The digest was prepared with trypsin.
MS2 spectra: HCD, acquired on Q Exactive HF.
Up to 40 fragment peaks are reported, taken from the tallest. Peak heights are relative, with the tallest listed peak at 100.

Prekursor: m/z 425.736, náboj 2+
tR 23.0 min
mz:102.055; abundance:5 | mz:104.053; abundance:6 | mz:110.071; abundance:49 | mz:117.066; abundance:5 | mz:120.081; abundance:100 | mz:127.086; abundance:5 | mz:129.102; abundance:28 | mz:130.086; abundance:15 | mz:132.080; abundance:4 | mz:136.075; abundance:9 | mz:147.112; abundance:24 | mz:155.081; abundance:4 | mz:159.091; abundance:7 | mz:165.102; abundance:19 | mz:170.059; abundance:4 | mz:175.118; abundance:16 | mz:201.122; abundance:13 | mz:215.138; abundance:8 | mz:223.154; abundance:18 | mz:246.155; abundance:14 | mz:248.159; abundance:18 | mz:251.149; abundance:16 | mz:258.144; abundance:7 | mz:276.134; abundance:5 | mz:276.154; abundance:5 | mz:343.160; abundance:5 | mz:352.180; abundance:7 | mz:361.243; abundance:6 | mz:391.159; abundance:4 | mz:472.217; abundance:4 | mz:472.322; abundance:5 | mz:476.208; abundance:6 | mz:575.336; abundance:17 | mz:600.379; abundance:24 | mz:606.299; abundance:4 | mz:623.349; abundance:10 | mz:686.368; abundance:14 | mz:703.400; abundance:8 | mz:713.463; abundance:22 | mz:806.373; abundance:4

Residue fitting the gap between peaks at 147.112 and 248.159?
The gap amounts to 101.047; the matching residue is threonine (T) at residue mass 101.048.

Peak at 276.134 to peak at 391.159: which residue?
Between the peaks lies a gap of 115.025, matching aspartate (D), for which the residue mass is 115.027.

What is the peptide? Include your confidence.
FQDVITK
Probability correct: 0.99

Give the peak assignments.
120.081 imm F | 129.102 y1-H2O | 130.086 y1-NH3 | 147.112 y1 | 248.159 y2 | 276.134 b2 | 343.160 QDV internal | 361.243 y3 | 391.159 b3 | 472.217 b4-H2O | 575.336 y5 | 686.368 y6-NH3 | 703.400 y6

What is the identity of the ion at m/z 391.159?
Assignment for m/z 391.159: b3, i.e. the first 3 residues (FQD), charge 1+.

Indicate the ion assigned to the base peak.
The annotation at m/z 120.081 is imm F, which stands for the immonium ion of phenylalanine.

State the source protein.
Uncharacterized protein LOC116298327 (LOC116298327, A0A6P8ICA5, Actinia tenebrosa), residues 44 to 50.